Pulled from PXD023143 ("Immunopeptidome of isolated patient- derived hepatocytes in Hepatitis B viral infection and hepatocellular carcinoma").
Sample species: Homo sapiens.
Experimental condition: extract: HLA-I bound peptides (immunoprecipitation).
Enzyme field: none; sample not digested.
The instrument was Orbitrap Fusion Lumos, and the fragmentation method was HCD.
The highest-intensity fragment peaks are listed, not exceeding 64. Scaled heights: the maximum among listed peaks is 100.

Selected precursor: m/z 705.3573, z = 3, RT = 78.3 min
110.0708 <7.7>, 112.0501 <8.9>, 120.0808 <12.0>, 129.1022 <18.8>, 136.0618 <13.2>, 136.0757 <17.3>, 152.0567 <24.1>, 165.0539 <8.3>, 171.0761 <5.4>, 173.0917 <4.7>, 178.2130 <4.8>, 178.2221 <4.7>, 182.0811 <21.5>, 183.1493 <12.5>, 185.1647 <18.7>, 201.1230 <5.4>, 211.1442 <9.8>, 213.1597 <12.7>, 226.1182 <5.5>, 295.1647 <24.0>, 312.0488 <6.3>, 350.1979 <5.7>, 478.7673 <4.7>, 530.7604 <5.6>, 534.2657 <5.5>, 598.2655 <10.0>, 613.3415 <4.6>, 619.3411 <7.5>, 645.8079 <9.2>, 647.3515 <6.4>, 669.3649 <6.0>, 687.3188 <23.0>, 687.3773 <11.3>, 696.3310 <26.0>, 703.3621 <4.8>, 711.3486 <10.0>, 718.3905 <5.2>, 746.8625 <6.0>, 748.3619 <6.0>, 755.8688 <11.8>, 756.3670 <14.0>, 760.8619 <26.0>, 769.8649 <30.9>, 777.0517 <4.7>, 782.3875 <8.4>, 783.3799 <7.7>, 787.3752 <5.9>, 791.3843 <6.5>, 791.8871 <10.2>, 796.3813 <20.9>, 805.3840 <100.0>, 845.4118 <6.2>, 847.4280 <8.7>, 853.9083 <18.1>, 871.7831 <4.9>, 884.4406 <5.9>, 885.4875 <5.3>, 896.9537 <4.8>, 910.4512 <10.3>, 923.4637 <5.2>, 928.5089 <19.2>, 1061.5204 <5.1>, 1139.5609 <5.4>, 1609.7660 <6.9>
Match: TGLGHDASIAHTETFAPILY [good, 90%]
Molecular formula: C96H144N24O30
Calculated mass: 2113.0480 Da
Precursor error: +1.0 ppm
Intensity explained: 53%
Protein: Alpha-aminoadipic semialdehyde dehydrogenase (ALDH7A1, P49419)
Species: Homo sapiens
Measured neutral mass: 2113.050 Da
Residues the ladder does not order: T1-A10, T12-E13
Fragment ions: 110.0708: immonium H | 120.0808: immonium F | 136.0757: immonium Y | 182.0811: y1 | 183.1493: internal PI-CO | 201.1230: internal SI | 211.1442: internal PI | 295.1647: y2 | 530.7604: b11^2+ | 645.8079: b13^2+ | 687.3188: b14-H2O^2+ | 696.3310: b14^2+ | 760.8619: b15-H2O^2+ | 769.8649: b15^2+ | 796.3813: b16-H2O^2+ | 805.3840: b16^2+ | 853.9083: b17^2+ | 884.4406: y16-H2O^2+ | 910.4512: b18^2+ | 923.4637: b10 | 1609.7660: b16